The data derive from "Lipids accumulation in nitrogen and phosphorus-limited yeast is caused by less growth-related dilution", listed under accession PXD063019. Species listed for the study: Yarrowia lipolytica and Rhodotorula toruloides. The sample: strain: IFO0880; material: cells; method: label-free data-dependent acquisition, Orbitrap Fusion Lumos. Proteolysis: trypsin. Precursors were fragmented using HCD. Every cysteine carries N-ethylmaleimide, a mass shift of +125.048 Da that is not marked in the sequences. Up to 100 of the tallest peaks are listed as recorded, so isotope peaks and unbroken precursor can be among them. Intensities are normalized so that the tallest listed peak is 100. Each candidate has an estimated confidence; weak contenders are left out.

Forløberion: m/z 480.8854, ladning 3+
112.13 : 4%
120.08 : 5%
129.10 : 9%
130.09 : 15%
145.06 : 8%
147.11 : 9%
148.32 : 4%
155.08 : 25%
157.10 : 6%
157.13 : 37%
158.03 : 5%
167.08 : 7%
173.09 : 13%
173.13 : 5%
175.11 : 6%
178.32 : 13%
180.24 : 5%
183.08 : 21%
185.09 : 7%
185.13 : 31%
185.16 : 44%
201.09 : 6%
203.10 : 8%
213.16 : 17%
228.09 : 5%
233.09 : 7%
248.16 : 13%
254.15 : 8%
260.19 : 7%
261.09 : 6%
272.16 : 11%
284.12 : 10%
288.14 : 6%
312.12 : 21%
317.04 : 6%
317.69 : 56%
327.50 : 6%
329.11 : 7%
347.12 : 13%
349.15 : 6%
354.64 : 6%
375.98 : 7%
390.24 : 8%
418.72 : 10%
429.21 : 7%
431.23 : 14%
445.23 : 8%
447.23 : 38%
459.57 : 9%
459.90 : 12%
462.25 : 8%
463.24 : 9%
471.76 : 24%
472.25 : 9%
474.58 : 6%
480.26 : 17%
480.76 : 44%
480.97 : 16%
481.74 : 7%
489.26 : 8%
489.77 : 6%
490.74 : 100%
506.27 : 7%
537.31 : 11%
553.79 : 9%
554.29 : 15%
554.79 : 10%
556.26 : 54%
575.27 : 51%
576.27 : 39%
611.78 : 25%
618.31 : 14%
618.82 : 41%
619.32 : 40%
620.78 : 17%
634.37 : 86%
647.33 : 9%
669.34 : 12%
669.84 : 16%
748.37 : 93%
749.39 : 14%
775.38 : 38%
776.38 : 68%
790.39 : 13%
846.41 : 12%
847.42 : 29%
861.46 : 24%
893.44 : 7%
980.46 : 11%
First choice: EAEMSGSDPFSRK, 99%
Modified residues: none
Molecular formula: C59H93N17O23S
Cleavages seen: 10 of 12
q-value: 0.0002
Marked peaks:
m/z 490.74: y9 2+
m/z 634.37: y5
m/z 317.69: y5 2+
m/z 556.26: y10 2+
m/z 447.23: y8 2+
m/z 611.78: y11-H2O 2+
m/z 183.08: b2-H2O
m/z 312.12: b3-H2O
m/z 620.78: y11 2+
m/z 130.09: y1-NH3
m/z 749.39: y6
m/z 173.09: a2
m/z 347.12: SGSD internal
m/z 537.31: y4
m/z 980.46: y9
m/z 418.72: y7 2+
m/z 129.10: y1-H2O
m/z 147.11: y1
m/z 390.24: y3
m/z 893.44: y8
m/z 201.09: b2
m/z 120.08: F immonium
Likely interfering peptide: LASLPDDTK (2+, m/z 480.26): b2 185.13, y2 248.16, b3 272.16, y5 575.27, y7 775.38, y8 846.41